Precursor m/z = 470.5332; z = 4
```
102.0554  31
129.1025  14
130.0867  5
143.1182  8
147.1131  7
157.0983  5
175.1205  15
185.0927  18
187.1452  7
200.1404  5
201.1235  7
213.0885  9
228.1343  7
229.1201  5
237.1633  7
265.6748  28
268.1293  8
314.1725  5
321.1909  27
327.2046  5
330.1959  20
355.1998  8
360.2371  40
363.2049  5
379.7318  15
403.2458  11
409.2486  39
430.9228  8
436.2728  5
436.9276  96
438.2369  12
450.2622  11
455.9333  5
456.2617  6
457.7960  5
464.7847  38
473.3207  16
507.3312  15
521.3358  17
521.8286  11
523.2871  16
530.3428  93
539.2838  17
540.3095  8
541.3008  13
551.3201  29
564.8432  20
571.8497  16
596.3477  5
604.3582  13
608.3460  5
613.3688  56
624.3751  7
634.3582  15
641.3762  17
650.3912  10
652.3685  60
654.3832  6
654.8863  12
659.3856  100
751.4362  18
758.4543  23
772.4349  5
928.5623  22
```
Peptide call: QVVVDIPDVAGRKEILK (99%)
PTMs: none
Matched intensity: 24%
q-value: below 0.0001
Residues the ladder does not order: Q1-V2, V4-D5, A10-E14
Matched peaks: 102.06 (immonium E), 129.10 (y1-H2O), 130.09 (y1-NH3), 147.11 (y1), 187.15 (y3++), 200.14 (a2), 228.13 (b2), 314.17 (int(VVD)), 327.20 (b3), 409.25 (y11+++), 457.80 (y8++), 507.33 (y9++), 523.29 (b5-H2O), 541.30 (b5), 564.84 (y10++), 604.36 (y11-H2O++), 613.37 (y11++), 654.38 (b6), 751.44 (b7)

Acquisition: Source organism: Desulfofundulus sp. TPOSR. Sample conditions: strain: TPOSR (DSM 110707); genome: GCF_011393055.1; material: cells; treatment: lactate (20 mM) as electron donor; time: mid-exponential phase. Proteins were digested with trypsin. Acquisition: HCD on Orbitrap Exploris 480.